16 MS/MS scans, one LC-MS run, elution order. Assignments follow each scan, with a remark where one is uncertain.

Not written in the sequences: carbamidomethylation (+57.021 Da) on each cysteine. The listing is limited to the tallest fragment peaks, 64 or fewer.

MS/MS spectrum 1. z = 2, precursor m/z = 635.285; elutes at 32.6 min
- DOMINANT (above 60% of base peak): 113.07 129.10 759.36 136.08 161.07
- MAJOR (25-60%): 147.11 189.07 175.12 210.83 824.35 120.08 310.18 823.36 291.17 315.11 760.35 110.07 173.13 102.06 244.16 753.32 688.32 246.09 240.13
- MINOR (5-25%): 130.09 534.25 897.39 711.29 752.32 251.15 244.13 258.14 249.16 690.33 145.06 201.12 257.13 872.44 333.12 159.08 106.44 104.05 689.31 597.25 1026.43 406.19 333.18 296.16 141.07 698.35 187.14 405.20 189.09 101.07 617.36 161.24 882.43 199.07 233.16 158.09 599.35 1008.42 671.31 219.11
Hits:
1) GMGSIAAM[Oxidation]ENGSK via the M+1 peak 0.99
Fragment matches:
y1-H2O+ 129.10
y8-CH4SO+ 759.36
a2+ 161.07
y1+ 147.11
b2+ 189.07
y8+ 823.36
y3+ 291.17
b4-H2O+ 315.11
immonium E 102.06
y7+ isotope 753.32
y7-CH4SO+ 688.32
b3+ 246.09
internal-GSI-H2O 240.13
y1-NH3+ 130.09
y5+ 534.25
y7+ 752.32
internal-GSI 258.14
y9-CH4SO+ 872.44
b4+ 333.12
immonium M 104.05
y4+ 405.20

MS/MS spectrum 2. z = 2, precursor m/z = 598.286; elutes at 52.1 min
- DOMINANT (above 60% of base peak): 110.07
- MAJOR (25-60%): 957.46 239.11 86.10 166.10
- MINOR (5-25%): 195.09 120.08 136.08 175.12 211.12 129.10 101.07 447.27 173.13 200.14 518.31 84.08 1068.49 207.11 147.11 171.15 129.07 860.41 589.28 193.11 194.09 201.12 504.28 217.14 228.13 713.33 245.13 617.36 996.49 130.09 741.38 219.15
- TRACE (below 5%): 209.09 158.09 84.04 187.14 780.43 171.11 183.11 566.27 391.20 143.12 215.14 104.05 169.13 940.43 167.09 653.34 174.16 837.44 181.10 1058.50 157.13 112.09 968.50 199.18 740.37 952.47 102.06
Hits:
1) HTPFFNNYR 0.99
Fragment matches:
immonium H 110.07
y7+ 957.46
b2+ 239.11
immonium F 120.08
immonium Y 136.08
y1+ 175.12
a2+ 211.12
y6+ 860.41
p-H2O++ 589.28
internal-PF-CO 217.14
y5+ 713.33
internal-PF 245.13
y1-NH3+ 158.09
y4+ 566.27
y7-NH3+ 940.43
y8+ 1058.50
immonium R-NH3 112.09

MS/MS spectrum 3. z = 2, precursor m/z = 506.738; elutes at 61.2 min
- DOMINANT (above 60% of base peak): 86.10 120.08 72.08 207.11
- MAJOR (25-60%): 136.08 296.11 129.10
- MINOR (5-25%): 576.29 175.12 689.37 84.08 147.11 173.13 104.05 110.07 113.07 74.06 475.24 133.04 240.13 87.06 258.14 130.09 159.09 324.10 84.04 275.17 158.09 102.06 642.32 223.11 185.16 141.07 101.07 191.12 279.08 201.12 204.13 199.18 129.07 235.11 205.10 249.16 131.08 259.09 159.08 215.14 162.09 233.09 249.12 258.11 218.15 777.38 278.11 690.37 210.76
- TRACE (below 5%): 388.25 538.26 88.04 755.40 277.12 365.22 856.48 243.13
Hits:
1) CYITGWGR 0.65
2) other 0.35
Fragment matches:
immonium L/I 86.10
immonium Y 136.08
a2+ 296.11
y5+ 576.29
y1+ 175.12
y6+ 689.37
immonium T 74.06
y4+ 475.24
a1+ 133.04
immonium W 159.09
b2+ 324.10
y1-NH3+ 158.09

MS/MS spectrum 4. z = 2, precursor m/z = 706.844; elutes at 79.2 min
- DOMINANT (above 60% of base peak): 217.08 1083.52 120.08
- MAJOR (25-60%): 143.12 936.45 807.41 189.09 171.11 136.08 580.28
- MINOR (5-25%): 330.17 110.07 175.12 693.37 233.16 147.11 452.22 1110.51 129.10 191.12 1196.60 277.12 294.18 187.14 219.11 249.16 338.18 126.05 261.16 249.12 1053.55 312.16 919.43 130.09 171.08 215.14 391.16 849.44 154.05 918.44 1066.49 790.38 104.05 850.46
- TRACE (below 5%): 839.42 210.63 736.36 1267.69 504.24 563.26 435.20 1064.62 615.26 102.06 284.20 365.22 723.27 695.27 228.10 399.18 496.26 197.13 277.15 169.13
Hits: none found

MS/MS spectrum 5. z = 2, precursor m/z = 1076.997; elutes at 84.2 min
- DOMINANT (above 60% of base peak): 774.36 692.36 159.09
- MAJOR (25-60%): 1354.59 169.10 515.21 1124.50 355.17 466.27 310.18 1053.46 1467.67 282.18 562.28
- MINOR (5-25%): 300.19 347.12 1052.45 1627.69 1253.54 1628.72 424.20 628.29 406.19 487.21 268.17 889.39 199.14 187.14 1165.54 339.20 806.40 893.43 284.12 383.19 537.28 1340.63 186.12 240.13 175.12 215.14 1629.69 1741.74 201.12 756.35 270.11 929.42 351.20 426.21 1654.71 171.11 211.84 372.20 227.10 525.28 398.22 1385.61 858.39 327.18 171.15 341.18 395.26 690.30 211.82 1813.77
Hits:
1) VAPAWCITEACSNPEGVYK via the M+1 peak 0.99
Fragment matches:
y6+ 692.36
immonium W 159.09
y12+ 1354.59
internal-PAWC 515.21
y10+ 1124.50
internal-PAW 355.17
y4+ 466.27
y2+ 310.18
y9+ 1053.46
y13+ 1467.67
y14+ 1627.69
y11+ 1253.54
internal-PAWCI 628.29
b3+ 268.17
b4+ 339.20
y7+ 806.40
y8+ 893.43
internal-PEG 284.12
internal-PEGV 383.19
internal-APA 240.13
b2+ 171.11
b5+ 525.28
y15+ 1813.77

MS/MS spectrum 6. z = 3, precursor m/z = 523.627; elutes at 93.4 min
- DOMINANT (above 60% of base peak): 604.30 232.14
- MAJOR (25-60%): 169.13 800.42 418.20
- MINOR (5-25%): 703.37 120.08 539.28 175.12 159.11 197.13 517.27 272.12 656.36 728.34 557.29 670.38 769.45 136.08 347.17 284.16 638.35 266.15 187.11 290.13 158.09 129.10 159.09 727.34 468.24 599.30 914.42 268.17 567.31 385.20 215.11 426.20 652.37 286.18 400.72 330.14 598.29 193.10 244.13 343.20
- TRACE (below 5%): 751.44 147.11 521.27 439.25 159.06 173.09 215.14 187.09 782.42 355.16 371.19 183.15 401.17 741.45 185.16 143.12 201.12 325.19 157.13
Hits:
1) VN[Deamidated]GVLTALPVSVADGR 0.98
Fragment matches:
y6+ 604.30
y2+ 232.14
internal-PV-CO 169.13
y8+ 800.42
y4+ 418.20
y7+ 703.37
y1+ 175.12
internal-PV 197.13
y5+ 517.27
b3+ 272.12
b7+ 656.36
b8+ 769.45
y3+ 347.17
internal-PVS 284.16
b7-H2O+ 638.35
internal-PVS-H2O 266.15
a2+ 187.11
y1-NH3+ 158.09
internal-LTA-H2O 268.17
b6-H2O+ 567.31
y2-NH3+ 215.11
internal-LTA 286.18
y8++ 400.72
y3-NH3+ 330.14
a3+ 244.13
b8-H2O+ 751.44
internal-TA 173.09
internal-LT 215.14
y8-H2O+ 782.42
b4+ 371.19
a8+ 741.45

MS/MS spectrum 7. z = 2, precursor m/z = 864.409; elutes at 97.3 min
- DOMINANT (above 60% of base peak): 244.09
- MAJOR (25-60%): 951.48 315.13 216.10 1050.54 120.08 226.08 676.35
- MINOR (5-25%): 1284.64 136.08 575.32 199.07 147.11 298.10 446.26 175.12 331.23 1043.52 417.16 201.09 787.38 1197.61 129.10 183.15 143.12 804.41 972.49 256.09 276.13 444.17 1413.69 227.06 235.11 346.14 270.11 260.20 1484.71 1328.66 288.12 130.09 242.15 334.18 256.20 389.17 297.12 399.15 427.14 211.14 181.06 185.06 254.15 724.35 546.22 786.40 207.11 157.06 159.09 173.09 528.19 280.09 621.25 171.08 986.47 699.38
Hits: unknown

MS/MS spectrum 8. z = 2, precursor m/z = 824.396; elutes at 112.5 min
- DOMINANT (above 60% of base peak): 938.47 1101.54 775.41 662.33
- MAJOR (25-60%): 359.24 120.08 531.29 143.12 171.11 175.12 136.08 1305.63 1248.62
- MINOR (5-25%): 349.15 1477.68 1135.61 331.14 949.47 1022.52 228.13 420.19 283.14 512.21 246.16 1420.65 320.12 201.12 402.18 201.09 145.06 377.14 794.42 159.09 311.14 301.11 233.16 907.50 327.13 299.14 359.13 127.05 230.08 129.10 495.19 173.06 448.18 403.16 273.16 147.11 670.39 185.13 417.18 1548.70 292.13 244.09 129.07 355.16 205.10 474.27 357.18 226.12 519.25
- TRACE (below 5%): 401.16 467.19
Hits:
1) VAGN[Deamidated]GFYYLMGDIAR 0.99
Fragment matches:
y8+ 938.47
y9+ 1101.54
y7+ 775.41
y6+ 662.33
y3+ 359.24
immonium F 120.08
y5+ 531.29
a2+ 143.12
b2+ 171.11
y1+ 175.12
immonium Y 136.08
y11+ 1305.63
y10+ 1248.62
y13+ 1477.68
b3+ 228.13
internal-FY-CO 283.14
y2+ 246.16
y12+ 1420.65
internal-N[Deamidated]GF 320.12
internal-GN[Deamidated]-CO 145.06
internal-GN[Deamidated]GF 377.14
internal-FY 311.14
internal-AGN[Deamidated]G 301.11
internal-YY 327.13
internal-YY-CO 299.14
internal-GN[Deamidated]G 230.08
internal-GN[Deamidated] 173.06
internal-IA 185.13
y14+ 1548.70
internal-AGN[Deamidated] 244.09
internal-AG 129.07
internal-GF 205.10
internal-GDIA 357.18

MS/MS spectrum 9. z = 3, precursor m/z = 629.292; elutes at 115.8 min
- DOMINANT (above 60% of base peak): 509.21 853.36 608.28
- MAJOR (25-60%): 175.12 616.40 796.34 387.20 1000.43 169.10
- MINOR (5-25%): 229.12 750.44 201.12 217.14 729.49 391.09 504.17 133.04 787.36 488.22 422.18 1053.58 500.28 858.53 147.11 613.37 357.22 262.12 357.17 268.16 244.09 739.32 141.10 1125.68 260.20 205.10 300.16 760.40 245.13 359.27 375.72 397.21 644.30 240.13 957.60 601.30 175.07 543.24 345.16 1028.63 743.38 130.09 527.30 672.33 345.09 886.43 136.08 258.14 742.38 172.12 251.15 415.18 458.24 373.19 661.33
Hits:
1) DCDLIVEAAFEDMQVK via the M+3 peak 0.40
2) other 0.60
Fragment matches:
b3+ 391.09
b4+ 504.17
immonium C(cam) 133.04
y1+ 147.11
y3-NH3+ 357.22
y1-NH3+ 130.09

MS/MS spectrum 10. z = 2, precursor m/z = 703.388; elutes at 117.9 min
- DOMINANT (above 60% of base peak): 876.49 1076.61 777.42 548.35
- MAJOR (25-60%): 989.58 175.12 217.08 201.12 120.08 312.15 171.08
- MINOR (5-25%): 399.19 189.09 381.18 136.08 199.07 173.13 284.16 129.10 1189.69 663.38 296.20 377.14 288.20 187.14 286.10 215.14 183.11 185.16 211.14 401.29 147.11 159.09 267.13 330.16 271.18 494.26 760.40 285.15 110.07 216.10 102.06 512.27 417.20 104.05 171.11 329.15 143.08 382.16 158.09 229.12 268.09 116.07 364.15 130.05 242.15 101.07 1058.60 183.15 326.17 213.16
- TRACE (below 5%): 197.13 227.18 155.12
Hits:
1) N[Deamidated]TLSLVNDFIIR 0.98
Fragment matches:
y7+ 876.49
y9+ 1076.61
y6+ 777.42
y4+ 548.35
y8+ 989.58
y1+ 175.12
b2+ 217.08
internal-LS 201.12
immonium F 120.08
b3-H2O+ 312.15
b4-H2O+ 399.19
a2+ 189.09
b2-H2O+ 199.07
internal-LS-CO 173.13
y10+ 1189.69
y5+ 663.38
internal-NDF 377.14
y2+ 288.20
internal-TL-CO 187.14
internal-TL 215.14
internal-LS-H2O 183.11
internal-LV-CO 185.16
y3+ 401.29
b3+ 330.16
y2-NH3+ 271.18
y6-NH3+ 760.40
b5-H2O+ 512.27
b4+ 417.20
internal-VND 329.15
y1-NH3+ 158.09
y9-H2O+ 1058.60
internal-LV 213.16
internal-TL-H2O 197.13
internal-II 227.18

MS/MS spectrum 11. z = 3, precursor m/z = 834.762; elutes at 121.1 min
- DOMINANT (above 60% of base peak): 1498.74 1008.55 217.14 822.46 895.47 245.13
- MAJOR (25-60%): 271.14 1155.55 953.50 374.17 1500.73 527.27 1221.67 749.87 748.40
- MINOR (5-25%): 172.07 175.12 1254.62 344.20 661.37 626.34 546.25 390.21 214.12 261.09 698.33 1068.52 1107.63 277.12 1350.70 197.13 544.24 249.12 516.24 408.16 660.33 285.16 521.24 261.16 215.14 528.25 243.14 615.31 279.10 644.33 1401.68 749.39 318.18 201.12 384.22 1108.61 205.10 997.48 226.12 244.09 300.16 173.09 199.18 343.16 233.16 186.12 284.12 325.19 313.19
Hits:
1) LMEFLGNVVPFVSDMPVVHNTR via the M+1 peak 0.99
Fragment matches:
y13+ 1498.74
a2+ 217.14
y7+ 822.46
b2+ 245.13
internal-GNV 271.14
y10+ 1155.55
y8+ 953.50
b3+ 374.17
y4+ 527.27
y13++ 749.87
internal-GN 172.07
y1+ 175.12
y11+ 1254.62
internal-VPF 344.20
y5+ 626.34
internal-PFVSD 546.25
y3+ 390.21
internal-NV 214.12
internal-ME 261.09
y9+ 1068.52
internal-VP 197.13
internal-MEF 408.16
internal-LGN 285.16
b4+ 521.24
internal-FL 261.16
y12+ 1401.68
internal-FLG 318.18
internal-LGNV 384.22
internal-FL-CO 233.16
internal-NV-CO 186.12
internal-NVV 313.19

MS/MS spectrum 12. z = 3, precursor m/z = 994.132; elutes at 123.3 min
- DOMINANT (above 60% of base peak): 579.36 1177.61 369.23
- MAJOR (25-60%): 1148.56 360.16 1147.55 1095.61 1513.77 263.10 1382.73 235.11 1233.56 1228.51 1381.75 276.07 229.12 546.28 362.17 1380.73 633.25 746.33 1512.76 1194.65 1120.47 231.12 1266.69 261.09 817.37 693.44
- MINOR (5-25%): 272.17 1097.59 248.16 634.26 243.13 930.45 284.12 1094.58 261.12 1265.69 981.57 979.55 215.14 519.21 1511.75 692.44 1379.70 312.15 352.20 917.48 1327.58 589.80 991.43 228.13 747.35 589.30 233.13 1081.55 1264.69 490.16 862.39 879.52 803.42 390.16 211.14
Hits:
1) DCVDFGFSSVMIDGSALPYEENIALTK via the M+2 peak 0.60
2) other 0.40
Fragment matches:
y10+ 1177.61
b2+ 276.07
y2+ 248.16
y8+ 917.48
y10++ isotope 589.80
y10++ 589.30
b4+ 490.16

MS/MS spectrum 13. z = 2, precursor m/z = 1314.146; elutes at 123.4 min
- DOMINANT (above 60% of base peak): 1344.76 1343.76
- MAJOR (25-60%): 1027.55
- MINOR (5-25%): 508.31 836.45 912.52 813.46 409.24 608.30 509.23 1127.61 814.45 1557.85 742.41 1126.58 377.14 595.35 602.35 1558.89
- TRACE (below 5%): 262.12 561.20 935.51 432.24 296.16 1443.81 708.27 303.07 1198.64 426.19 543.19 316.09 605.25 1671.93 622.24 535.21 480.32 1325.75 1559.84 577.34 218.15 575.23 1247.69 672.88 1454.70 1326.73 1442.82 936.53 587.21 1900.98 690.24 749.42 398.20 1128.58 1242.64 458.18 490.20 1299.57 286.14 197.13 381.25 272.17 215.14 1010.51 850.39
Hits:
1) DSMSGTFNDIDVPPTLVSFAVDVAK via the M+2 peak 0.90
Fragment matches:
y13+ isotope 1344.76
y13+ 1343.76
internal-PPTLV 508.31
y8+ 836.45
internal-PPTL 409.24
y15+ 1557.85
internal-FND 377.14
internal-PPTLVS 595.35
y6+ 602.35
b6-H2O+ 561.20
y9+ 935.51
y4+ 432.24
internal-PPT 296.16
b7-H2O+ 708.27
b3-H2O+ 316.09
y13-H2O+ 1325.75
y2+ 218.15
y13-NH3+ 1326.73
y14+ 1442.82
y7+ 749.42
internal-NDID 458.18
internal-AVD 286.14

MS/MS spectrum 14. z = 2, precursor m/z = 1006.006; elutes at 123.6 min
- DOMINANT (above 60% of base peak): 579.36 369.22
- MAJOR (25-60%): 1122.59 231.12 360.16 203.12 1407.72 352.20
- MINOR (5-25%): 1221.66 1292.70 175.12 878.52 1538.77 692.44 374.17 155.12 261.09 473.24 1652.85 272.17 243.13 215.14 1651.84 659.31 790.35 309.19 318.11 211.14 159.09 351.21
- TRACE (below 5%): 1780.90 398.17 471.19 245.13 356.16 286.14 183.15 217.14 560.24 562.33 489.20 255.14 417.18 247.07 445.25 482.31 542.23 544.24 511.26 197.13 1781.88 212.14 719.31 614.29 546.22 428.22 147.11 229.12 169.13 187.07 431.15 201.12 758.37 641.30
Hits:
1) VMELMDAVDT[Formyl]WIPLPPR 0.90
Fragment matches:
y5+ 579.36
y3+ 369.22
y9+ 1122.59
b2+ 231.12
b3+ 360.16
a2+ 203.12
y12+ 1407.72
y3-NH3+ 352.20
y10+ 1221.66
y11+ 1292.70
y1+ 175.12
y7+ 878.52
y13+ 1538.77
y6+ 692.44
internal-MEL 374.17
internal-ME 261.09
b4+ 473.24
y14+ isotope 1652.85
y2+ 272.17
internal-EL 243.13
internal-EL-CO 215.14
y14+ 1651.84
b7+ 790.35
internal-MDA 318.11
internal-IP 211.14
immonium W 159.09
y3-H2O+ 351.21
y15+ 1780.90
internal-LM 245.13
internal-MEL-H2O 356.16
internal-DAV 286.14
internal-IP-CO 183.15
internal-LM-CO 217.14
y5-NH3+ 562.33
internal-ELMD 489.20
y2-NH3+ 255.14
internal-MDAV 417.18
internal-MD 247.07
a4+ 445.25
y4+ 482.31
internal-DT[Formyl]WI 544.24
b6+ 719.31
internal-DA 187.07

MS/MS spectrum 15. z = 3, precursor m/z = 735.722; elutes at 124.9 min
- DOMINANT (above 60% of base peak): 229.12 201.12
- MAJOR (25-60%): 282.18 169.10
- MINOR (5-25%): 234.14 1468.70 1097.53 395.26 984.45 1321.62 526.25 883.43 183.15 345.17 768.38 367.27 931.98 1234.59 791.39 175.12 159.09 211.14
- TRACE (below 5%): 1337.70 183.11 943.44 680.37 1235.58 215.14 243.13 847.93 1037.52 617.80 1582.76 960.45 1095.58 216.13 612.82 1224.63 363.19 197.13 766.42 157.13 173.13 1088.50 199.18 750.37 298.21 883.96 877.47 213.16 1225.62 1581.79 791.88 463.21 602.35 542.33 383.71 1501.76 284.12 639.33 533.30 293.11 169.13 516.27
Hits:
1) VELPALIFSHLTDELYESK via the M+1 peak 0.99
Fragment matches:
b2+ 229.12
a2+ 201.12
internal-LPA 282.18
internal-PA 169.10
y2+ 234.14
y12+ 1468.70
y9+ 1097.53
internal-LPAL 395.26
y8+ 984.45
y11+ 1321.62
y4+ 526.25
internal-LP-CO 183.15
y3-H2O+ 345.17
y6+ 768.38
y16++ 931.98
y10+ 1234.59
y13++ 791.39
internal-LP 211.14
internal-LT 215.14
internal-EL 243.13
y14++ 847.93
y10++ 617.80
y2-H2O+ 216.13
y3+ 363.19
internal-LT-H2O 197.13
y6-H2O+ 750.37
internal-ALI 298.21
y13+ 1581.79
internal-PALIF 542.33
y5+ 639.33
internal-YE 293.11

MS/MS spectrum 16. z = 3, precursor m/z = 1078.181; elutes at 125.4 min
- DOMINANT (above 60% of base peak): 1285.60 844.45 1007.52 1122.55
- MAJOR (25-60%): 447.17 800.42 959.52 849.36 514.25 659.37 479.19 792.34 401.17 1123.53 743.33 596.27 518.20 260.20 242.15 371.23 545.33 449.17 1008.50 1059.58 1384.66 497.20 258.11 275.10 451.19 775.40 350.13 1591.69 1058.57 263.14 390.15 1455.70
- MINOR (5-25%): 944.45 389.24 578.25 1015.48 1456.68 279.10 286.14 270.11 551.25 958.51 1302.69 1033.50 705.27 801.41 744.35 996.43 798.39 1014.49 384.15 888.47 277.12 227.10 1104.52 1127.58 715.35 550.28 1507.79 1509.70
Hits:
1) EYGFVFPSSEIYDGLAAVYDYGQNGVELK via the M+2 peak 0.99
Fragment matches:
y11+ 1285.60
y8+ 844.45
y9+ 1007.52
y10+ 1122.55
internal-PSSEI 514.25
y6+ 659.37
b4-H2O+ 479.19
internal-PSSE 401.17
b6+ 743.33
b5+ 596.27
y2+ 260.20
internal-GLA 242.15
y3-H2O+ 371.23
y5+ 545.33
y12+ 1384.66
b4+ 497.20
b2-H2O+ 275.10
b3+ 350.13
b14+ 1591.69
internal-VY 263.14
y13+ 1455.70
y3+ 389.24
b5-H2O+ 578.25
internal-YD 279.10
internal-DGL 286.14
y10-H2O+ 1104.52
y14-NH3+ 1509.70

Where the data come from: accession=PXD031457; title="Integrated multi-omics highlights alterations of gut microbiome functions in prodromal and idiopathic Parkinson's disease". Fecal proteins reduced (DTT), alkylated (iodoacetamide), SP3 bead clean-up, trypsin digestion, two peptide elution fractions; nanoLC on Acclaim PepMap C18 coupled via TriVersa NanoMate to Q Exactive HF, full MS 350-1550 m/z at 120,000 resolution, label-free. Sample details: organism: human gut metagenome; material: feces. The digest was prepared with trypsin. The instrument was Q Exactive HF.